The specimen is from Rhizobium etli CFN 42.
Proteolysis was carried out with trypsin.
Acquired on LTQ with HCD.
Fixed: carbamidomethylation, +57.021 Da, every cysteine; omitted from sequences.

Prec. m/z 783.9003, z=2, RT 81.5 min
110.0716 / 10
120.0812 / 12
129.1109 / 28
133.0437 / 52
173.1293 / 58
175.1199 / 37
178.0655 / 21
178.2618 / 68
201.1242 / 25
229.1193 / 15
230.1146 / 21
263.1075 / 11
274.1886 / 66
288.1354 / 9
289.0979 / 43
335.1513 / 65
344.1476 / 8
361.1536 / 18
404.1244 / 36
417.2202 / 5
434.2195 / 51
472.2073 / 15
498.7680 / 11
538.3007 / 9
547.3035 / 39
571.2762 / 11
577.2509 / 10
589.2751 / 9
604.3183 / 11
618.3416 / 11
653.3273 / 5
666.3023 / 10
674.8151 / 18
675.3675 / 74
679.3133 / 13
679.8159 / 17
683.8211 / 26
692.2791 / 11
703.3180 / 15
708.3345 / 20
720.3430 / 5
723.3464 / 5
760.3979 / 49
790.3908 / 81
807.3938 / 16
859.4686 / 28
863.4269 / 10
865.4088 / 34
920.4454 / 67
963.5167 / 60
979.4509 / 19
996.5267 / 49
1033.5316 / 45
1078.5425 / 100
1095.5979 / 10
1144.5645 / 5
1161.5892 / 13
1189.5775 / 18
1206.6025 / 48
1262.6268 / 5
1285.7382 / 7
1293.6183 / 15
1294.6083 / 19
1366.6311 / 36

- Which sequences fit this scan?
  * DIDQVHVGQSVDVR, probability 99%

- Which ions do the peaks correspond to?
  110.0716 imm(H) | 175.1199 y1 | 201.1242 a2 | 229.1193 b2 | 274.1886 y2 | 344.1476 b3 | 472.2073 b4 | 498.7680 y9++ | 571.2762 b5 | 708.3345 b6 | 760.3979 y7 | 859.4686 y8 | 996.5267 y9 | 1095.5979 y10 | 1293.6183 b12

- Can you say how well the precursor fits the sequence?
  That is an error of +4.0 ppm, since the calculated m/z is 783.8972.

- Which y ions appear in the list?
  y1, y2, y7, y8, y9 and y10.

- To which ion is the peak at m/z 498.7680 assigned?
  m/z 498.7680 corresponds to y9++, i.e. the last 9 residues (HVGQSVDVR), charge 2+.

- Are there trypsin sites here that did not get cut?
  Missed sites: 0.